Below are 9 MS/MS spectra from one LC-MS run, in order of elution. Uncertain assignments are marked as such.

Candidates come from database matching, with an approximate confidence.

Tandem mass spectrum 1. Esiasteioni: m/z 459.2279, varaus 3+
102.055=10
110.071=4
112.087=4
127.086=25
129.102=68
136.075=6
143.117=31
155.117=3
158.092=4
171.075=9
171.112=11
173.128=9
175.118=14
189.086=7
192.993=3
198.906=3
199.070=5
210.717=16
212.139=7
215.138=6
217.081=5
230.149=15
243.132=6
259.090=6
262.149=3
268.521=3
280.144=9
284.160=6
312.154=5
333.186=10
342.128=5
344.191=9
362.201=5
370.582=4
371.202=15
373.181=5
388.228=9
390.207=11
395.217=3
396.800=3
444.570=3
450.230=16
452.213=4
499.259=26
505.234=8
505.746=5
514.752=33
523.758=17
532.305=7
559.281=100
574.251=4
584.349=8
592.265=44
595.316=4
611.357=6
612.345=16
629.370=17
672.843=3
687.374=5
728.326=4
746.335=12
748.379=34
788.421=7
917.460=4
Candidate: ESIEETKPESAR
Probability: 99%
Theoretical neutral mass: 1374.6627 Da
Cleavages seen: 8 of 11
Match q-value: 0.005
Interpreted peaks:
  102.055 a1
  112.087 imm R-NH3
  158.092 y1-NH3
  175.118 y1
  189.086 a2
  199.070 b2-H2O
  217.081 b2
  280.144 y5(2+)
  312.154 b3-H2O
  333.186 y3
  344.191 y6(2+)
  450.230 y8-H2O(2+)
  514.752 y9-H2O(2+)
  523.758 y9(2+)
  559.281 y5
  687.374 y6
  788.421 y7
  917.460 y8

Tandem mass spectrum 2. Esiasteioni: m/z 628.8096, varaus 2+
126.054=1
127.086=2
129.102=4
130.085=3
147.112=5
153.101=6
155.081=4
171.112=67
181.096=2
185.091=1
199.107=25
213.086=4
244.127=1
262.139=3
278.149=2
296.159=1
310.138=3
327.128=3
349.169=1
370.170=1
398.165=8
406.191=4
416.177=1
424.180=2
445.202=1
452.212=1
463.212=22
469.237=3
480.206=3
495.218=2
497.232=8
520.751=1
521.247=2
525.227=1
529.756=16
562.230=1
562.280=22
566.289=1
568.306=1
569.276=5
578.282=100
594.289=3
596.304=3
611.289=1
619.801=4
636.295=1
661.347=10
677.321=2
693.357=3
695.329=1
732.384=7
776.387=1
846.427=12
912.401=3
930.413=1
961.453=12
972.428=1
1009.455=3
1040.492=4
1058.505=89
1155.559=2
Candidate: no peptide assigned

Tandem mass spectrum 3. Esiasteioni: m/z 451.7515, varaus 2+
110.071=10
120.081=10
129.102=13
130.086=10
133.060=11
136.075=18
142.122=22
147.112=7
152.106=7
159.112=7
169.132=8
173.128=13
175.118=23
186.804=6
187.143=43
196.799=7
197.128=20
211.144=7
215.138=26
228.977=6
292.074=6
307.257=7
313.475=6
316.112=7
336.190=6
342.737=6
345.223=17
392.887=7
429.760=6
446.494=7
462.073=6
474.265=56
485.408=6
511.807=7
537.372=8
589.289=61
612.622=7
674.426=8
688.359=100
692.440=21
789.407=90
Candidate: ITVDEAVR
Probability: 95%
Theoretical neutral mass: 901.4869 Da
Cleavages seen: 6 of 7
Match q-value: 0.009
Interpreted peaks:
  175.118 y1
  187.143 a2
  197.128 b2-H2O
  215.138 b2
  316.112 int DEA
  345.223 y3
  474.265 y4
  589.289 y5
  688.359 y6
  789.407 y7

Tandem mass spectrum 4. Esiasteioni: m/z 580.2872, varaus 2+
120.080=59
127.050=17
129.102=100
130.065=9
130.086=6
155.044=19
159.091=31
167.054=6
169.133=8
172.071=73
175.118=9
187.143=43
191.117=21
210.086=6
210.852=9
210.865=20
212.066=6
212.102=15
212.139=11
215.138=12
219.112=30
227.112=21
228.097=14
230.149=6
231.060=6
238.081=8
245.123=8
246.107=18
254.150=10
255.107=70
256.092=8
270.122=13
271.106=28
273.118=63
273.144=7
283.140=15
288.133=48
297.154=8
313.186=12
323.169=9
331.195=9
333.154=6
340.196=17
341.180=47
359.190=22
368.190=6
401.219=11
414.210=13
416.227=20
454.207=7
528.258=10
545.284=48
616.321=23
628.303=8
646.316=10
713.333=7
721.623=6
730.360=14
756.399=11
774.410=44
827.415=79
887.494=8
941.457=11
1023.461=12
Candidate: FANPNAPC(+57.02)LR
Probability: 95%
Theoretical neutral mass: 1158.5604 Da
Cleavages seen: 6 of 9
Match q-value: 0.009
Interpreted peaks:
  120.080 imm F
  175.118 y1
  191.117 a2
  219.112 b2
  283.140 int ANP
  333.154 b3
  414.210 y7(2+)
  528.258 y4-NH3
  545.284 y4
  616.321 y5
  713.333 y6-NH3
  730.360 y6
  827.415 y7
  941.457 y8

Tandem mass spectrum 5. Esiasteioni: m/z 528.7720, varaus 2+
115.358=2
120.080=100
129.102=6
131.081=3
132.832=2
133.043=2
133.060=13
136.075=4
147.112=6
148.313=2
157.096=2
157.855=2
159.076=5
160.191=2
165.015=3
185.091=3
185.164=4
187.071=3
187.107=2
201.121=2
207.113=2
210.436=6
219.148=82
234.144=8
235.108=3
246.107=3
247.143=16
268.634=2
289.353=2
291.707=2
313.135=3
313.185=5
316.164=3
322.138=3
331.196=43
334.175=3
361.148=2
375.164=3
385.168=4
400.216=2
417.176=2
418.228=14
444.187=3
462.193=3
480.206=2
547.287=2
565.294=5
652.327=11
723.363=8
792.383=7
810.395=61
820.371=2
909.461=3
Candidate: FVSASFSPSK
Probability: 99%
Theoretical neutral mass: 1055.5288 Da
Cleavages seen: 9 of 9
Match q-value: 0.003
Interpreted peaks:
  120.080 imm F
  129.102 y1-H2O
  131.081 int SA-CO
  147.112 y1
  157.096 int SP-CO
  159.076 int SA
  185.091 int SP
  187.107 int VS
  207.113 int SF-CO
  219.148 a2
  234.144 y2
  235.108 int SF
  246.107 int SAS
  247.143 b2
  313.185 y3-H2O
  316.164 b3-H2O
  322.138 int SFS
  331.196 y3
  334.175 b3
  400.216 y4-H2O
  418.228 y4
  547.287 y5-H2O
  565.294 y5
  652.327 y6
  723.363 y7
  792.383 y8-H2O
  810.395 y8
  909.461 y9

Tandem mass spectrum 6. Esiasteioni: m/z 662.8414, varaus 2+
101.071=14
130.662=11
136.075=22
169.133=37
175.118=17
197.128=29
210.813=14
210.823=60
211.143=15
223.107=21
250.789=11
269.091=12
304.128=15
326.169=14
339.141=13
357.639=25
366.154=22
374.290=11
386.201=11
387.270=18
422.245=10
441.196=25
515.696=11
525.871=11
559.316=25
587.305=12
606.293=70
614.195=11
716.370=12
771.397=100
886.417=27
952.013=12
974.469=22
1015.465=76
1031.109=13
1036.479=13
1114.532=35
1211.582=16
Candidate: IPVEDPDGDIVR
Probability: 99%
Theoretical neutral mass: 1323.6670 Da
Cleavages seen: 8 of 11
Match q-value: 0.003
Interpreted peaks:
  169.133 int PV-CO
  175.118 y1
  197.128 int PV
  211.143 b2
  326.169 int PVE
  386.201 y7(2+)
  387.270 y3
  441.196 int PVED
  559.316 y5
  606.293 y11(2+)
  771.397 y7
  886.417 y8
  1015.465 y9
  1114.532 y10
  1211.582 y11

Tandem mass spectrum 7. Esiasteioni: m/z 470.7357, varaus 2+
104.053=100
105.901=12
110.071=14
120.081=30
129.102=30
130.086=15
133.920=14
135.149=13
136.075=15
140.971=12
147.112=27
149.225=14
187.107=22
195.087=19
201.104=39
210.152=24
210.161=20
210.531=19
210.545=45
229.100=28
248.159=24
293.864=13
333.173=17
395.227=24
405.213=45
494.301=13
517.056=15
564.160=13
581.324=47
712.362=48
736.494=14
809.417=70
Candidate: none found

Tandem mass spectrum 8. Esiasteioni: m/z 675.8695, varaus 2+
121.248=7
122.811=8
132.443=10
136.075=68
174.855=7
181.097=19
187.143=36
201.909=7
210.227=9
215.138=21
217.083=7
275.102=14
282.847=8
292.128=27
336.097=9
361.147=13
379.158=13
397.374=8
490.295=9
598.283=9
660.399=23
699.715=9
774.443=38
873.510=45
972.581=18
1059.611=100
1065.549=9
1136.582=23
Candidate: YQSVVNGLTITR
Probability: 95%
Theoretical neutral mass: 1349.7303 Da
Cleavages seen: 6 of 11
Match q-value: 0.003
Interpreted peaks:
  136.075 imm Y
  187.143 int LT-CO
  215.138 int LT
  275.102 b2-NH3
  292.128 b2
  361.147 b3-H2O
  379.158 b3
  490.295 y4
  660.399 y6
  774.443 y7
  873.510 y8
  972.581 y9
  1059.611 y10

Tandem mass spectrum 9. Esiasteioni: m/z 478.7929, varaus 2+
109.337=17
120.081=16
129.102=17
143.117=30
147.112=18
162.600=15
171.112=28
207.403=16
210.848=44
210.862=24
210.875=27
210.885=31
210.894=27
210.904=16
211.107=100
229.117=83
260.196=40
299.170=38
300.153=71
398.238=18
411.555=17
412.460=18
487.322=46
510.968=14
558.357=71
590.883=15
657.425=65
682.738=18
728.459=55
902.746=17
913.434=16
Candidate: (+42.01)-SVAVAGAVIK
Probability: 99%
Theoretical neutral mass: 955.5702 Da
Cleavages seen: 6 of 9
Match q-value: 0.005
Interpreted peaks:
  129.102 y1-H2O
  143.117 int VA-CO
  147.112 y1
  171.112 int VA
  211.107 b2-H2O
  229.117 b2
  260.196 y2
  299.170 int AVAG
  300.153 b3
  487.322 y5
  558.357 y6
  657.425 y7
  728.459 y8

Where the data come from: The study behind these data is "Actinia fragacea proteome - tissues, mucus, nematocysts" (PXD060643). The sample comes from Actinia fragacea. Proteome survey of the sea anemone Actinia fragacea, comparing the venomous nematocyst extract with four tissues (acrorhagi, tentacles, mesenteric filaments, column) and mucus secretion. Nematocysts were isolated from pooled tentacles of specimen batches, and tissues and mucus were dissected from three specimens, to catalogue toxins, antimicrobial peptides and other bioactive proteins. Digest: trypsin. Note that the instrument was Q Exactive HF.